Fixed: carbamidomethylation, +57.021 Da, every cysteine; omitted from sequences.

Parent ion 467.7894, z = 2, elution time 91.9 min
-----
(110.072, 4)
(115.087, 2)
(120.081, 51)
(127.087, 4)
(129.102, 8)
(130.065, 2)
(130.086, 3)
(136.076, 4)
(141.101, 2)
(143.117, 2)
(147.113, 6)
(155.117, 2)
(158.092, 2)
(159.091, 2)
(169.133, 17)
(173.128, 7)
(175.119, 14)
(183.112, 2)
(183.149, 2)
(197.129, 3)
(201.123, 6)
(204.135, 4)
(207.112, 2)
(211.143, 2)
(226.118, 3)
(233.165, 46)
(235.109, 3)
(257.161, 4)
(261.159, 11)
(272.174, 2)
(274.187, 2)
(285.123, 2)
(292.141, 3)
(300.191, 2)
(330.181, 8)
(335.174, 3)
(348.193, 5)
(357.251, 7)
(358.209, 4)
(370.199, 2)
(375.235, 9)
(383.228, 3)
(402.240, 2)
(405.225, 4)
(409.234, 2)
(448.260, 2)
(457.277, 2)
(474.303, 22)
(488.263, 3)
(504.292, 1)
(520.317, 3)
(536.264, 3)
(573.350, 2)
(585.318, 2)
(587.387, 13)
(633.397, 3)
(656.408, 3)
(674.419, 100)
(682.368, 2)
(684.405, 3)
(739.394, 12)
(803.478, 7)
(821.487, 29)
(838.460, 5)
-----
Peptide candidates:
1. IFSIVTVR | 0.99
Theoretical neutral mass: 933.5648 Da
Share of listed intensity explained: 72%
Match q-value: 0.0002
Neutral mass: 933.564 Da
Ions assigned:
y6: 674.419
imm(F): 120.081
a2: 233.165
y7: 821.487
y4: 474.303
y1: 175.119
y5: 587.387
b2: 261.159
y3: 375.235
b3-H2O: 330.181
SI-CO internal: 173.128
y7-H2O: 803.478
SI internal: 201.123
b3: 348.193
y3-NH3: 358.209
y2-NH3: 257.161
y6-H2O: 656.408
FS internal: 235.109
FS-CO internal: 207.112
y4-NH3: 457.277
SIV internal: 300.191
y1-NH3: 158.092
y7-H2O^2: 402.240
y2: 274.187
SI-H2O internal: 183.112

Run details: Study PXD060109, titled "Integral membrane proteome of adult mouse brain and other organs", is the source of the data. The sample originates from Mus musculus. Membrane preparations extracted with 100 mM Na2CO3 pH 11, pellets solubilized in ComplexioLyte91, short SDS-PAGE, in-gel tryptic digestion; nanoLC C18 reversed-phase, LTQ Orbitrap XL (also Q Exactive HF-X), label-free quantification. Sample details: genotype: wild type; material: kidney; extract: integral membrane fraction (carbonate-extracted); time: adult. Protease used: trypsin.